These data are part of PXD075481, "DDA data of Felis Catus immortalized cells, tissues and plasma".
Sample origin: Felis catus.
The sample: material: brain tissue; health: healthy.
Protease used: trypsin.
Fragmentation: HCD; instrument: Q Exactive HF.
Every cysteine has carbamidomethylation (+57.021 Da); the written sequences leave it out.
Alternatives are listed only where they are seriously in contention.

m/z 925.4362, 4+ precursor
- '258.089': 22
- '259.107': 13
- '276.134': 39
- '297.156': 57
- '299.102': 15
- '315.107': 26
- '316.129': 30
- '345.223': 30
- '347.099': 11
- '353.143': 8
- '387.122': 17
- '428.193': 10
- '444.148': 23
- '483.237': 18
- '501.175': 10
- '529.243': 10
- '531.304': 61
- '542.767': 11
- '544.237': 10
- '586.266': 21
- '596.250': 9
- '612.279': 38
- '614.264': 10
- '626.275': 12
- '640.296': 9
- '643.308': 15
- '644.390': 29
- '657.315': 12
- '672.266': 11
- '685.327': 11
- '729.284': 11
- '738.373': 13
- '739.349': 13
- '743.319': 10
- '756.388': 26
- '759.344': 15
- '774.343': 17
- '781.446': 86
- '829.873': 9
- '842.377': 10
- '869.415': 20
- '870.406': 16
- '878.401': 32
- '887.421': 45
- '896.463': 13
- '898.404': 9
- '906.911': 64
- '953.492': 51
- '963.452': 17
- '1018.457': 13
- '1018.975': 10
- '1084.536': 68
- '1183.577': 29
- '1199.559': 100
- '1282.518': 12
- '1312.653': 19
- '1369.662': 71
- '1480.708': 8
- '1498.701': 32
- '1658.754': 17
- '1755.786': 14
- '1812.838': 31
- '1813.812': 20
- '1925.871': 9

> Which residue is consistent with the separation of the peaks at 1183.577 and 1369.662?
The separation is 186.085, consistent with tryptophan (W) at residue mass 186.079.

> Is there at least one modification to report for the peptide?
None to report.

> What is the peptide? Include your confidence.
IAGTNAEVMPAQWEFQIGPCEGIDMGDHLWVAR, almost certain, 99%

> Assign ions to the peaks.
y3 345.223
y4 531.304
y5 644.390
y6 781.446
y7 896.463
y8 953.492
y9 1084.536
y9²⁺ 542.767
y10 1199.559
y11 1312.653
y12²⁺ 685.327
y14 1658.754
y14²⁺ 829.873
y15 1755.786
y15²⁺ 878.401
y16 1812.838
y16²⁺ 906.911
y17 1925.871
y17²⁺ 963.452
b7 657.315
b8 756.388
b9 887.421
b12 1183.577
b13 1369.662
b14 1498.701
y16-NH3²⁺ 898.404
y18-NH3²⁺ 1018.975
b7-NH3 640.296
b8-H2O 738.373
b9-H2O 869.415
b9-NH3 870.406
b14-H2O 1480.708
internal PC 258.089
internal FQ 276.134
internal PAQ 297.156
internal WE 316.129
internal CEG 347.099
internal MPAQ 428.193
internal PAQW 483.237
internal PAQWE 612.279
internal PCEGID 672.266
internal PAQWEF 759.344

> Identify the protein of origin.
Glutamine synthetase (GLUL, A0ABI7WDJ3), residues 323 to 355.